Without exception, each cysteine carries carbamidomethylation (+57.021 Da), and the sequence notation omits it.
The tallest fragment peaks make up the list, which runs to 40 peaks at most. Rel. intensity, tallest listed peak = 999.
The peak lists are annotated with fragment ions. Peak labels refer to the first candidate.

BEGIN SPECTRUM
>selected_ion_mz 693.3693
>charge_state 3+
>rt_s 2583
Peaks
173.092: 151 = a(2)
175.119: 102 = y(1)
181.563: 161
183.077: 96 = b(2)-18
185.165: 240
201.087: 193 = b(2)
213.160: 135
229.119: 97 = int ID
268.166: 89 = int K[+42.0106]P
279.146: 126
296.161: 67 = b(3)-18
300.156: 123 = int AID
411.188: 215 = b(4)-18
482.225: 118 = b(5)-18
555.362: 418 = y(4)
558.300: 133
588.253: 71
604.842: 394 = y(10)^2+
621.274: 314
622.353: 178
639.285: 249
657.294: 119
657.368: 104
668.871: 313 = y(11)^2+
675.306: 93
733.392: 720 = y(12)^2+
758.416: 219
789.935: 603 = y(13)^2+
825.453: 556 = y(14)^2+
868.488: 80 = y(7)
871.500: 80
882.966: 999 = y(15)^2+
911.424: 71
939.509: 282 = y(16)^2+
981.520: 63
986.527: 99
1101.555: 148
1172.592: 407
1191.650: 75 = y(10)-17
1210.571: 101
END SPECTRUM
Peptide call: EAIDAIEQPSRPTDK[+42.0106]PLR (secure)
Modified residues: acetylation on K15 | Mass error: +2.7 ppm | Intensity explained: 65% | Bond coverage: 10 of 17 | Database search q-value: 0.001 | Protein: Elongation factor 1-alpha (TEF1, P02994) | Residues: 228-245 | Organism: Saccharomyces cerevisiae | Measured neutral mass: 2077.086 Da | Termini: one end was not made by the enzyme

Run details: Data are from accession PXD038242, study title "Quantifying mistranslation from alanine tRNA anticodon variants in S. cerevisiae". organism=Saccharomyces cerevisiae. Sample conditions: material: cells; medium: medium lacking leucine and uracil. Proteins were digested with trypsin. Fragmentation: HCD; instrument: Orbitrap Eclipse.